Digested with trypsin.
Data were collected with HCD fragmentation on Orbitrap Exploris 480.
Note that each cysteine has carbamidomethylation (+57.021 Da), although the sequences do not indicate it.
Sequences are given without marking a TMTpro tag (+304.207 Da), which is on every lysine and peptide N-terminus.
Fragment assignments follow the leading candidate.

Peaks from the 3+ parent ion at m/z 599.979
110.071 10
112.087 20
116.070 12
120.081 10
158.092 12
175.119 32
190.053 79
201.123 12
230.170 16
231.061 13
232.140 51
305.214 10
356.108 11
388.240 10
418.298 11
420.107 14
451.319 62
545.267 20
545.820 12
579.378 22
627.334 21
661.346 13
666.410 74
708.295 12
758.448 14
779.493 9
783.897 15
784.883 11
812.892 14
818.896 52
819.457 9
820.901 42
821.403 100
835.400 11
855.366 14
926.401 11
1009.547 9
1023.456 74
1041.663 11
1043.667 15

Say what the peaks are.
112.087 is immonium R-NH3 | 120.081 is immonium F | 158.092 is y1-NH3 | 175.119 is y1 | 232.140 is y2 | 305.214 is cleaved tag | 388.240 is b4++ | 418.298 is b1 | 545.267 is y5 | 545.820 is b7++ | 627.334 is b8++ | 708.295 is y6 | 758.448 is b4-NH3 | 783.897 is b11++ | 855.366 is y7 | 926.401 is y8 | 1023.456 is y9

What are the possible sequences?
LSNRPAFM[+31.9898]PSEGR
Estimated confidence: probable